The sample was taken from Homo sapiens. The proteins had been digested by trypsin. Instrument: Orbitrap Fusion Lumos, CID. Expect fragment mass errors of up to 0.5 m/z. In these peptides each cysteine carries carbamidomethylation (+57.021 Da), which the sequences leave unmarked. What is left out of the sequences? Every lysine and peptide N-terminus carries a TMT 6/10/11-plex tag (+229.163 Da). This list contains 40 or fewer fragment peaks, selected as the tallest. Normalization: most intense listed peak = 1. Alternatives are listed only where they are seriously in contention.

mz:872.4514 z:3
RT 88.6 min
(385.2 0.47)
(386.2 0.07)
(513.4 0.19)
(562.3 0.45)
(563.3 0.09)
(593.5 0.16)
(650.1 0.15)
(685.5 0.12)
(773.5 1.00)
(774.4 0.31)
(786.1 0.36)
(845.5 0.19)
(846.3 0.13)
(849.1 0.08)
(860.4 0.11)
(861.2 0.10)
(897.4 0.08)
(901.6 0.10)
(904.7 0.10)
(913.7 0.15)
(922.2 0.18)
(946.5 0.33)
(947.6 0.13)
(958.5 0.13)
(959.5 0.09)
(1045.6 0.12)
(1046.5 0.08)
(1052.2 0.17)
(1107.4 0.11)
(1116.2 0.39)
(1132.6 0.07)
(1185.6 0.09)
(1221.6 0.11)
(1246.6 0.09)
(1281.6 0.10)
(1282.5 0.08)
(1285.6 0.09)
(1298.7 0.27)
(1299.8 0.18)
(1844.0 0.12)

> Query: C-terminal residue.
Arginine, written R.

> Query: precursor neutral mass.
A neutral mass of 2614.332 Da follows from (m/z − 1.00728) × 3.

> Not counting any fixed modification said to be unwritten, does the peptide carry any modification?
No reportable modification.

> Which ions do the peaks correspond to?
385.2 -> y3+; 386.2 -> y3+ isotope; 513.4 -> y4+; 562.3 -> b3+; 563.3 -> b3+ isotope; 593.5 -> b10++; 650.1 -> b11++; 685.5 -> b12++; 773.5 -> y6+; 774.4 -> y6+ isotope; 786.1 -> b14++; 845.5 -> b6+; 849.1 -> b16-H2O++; 901.6 -> y7+; 922.2 -> b17++; 946.5 -> b7+; 947.6 -> b7+ isotope; 958.5 -> y8+; 959.5 -> y8+ isotope; 1045.6 -> y9+; 1046.5 -> y9+ isotope; 1052.2 -> b19++; 1116.2 -> b20++; 1132.6 -> y10+; 1185.6 -> b10+; 1221.6 -> b22++; 1246.6 -> y11+; 1298.7 -> b11+; 1299.8 -> b11+ isotope

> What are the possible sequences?
NFAPGETPAAIANSSGQPYQPLR, very strong

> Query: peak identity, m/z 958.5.
At m/z 958.5 the ion is y8+, which denotes the last 8 residues (GQPYQPLR), charge 1+.

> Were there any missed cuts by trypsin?
It has none.